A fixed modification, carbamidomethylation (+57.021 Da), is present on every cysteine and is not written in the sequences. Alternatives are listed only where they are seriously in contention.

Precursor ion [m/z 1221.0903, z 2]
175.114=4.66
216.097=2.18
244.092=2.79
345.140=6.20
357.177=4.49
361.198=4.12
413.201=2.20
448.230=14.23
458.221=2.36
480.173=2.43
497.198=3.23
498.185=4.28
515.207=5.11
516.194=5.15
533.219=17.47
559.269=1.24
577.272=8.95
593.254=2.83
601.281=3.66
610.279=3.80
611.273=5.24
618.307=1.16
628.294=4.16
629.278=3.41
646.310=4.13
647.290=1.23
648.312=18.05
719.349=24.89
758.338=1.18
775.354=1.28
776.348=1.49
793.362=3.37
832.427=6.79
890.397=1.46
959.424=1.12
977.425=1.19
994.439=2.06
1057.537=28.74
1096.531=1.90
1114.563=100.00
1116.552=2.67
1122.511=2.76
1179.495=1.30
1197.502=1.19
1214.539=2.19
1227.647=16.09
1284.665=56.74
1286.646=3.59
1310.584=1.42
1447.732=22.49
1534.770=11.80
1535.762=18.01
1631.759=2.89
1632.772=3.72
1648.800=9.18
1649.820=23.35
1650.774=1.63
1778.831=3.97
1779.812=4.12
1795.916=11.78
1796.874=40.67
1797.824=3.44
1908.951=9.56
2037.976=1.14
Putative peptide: STTNEIFNSYGIGPQIAAESWR
Probability correct: 99%
Formula: C108H161N29O36
Monoisotopic mass: 2440.1659 Da
Explained intensity: 77%
Bond coverage: 16 of 21
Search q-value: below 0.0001
Organism: Sordaria macrospora
Precursor neutral mass: 2440.166 Da
Matched peaks:
m/z 361.198: y2
m/z 448.230: y3
m/z 577.272: y4
m/z 648.312: y5
m/z 719.349: y6
m/z 832.427: y7
m/z 1057.537: y9
m/z 1114.563: y10
m/z 1227.647: y11
m/z 1284.665: y12
m/z 1447.732: y13
m/z 1534.770: y14
m/z 1648.800: y15
m/z 1908.951: y17
m/z 2037.976: y18
m/z 533.219: b5
m/z 646.310: b6
m/z 793.362: b7
m/z 994.439: b9
m/z 1214.539: b11
m/z 559.269: y4-H2O
m/z 1631.759: y15-NH3
m/z 1778.831: y16-NH3
m/z 515.207: b5-H2O
m/z 516.194: b5-NH3
m/z 628.294: b6-H2O
m/z 629.278: b6-NH3
m/z 775.354: b7-H2O
m/z 776.348: b7-NH3
m/z 890.397: b8-NH3
m/z 977.425: b9-NH3
m/z 1197.502: b11-NH3
m/z 1310.584: b12-NH3
m/z 618.307: a6
m/z 216.097: int. TN
m/z 244.092: int. NE
m/z 345.140: int. TNE
m/z 357.177: int. NEI
m/z 458.221: int. TNEI
m/z 1535.762: y14 M+1
m/z 1632.772: y15-NH3 M+1

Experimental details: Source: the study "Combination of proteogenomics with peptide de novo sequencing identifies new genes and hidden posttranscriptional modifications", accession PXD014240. The sample was prepared from Sordaria macrospora. Sample conditions: strain: R19027 (wild type); genotype: wild type; genome: PRJNA391581; material: mycelium; time: 7 days; medium: BMM liquid medium; method: trypsin digestion, pH 8. The proteins were cleaved with trypsin.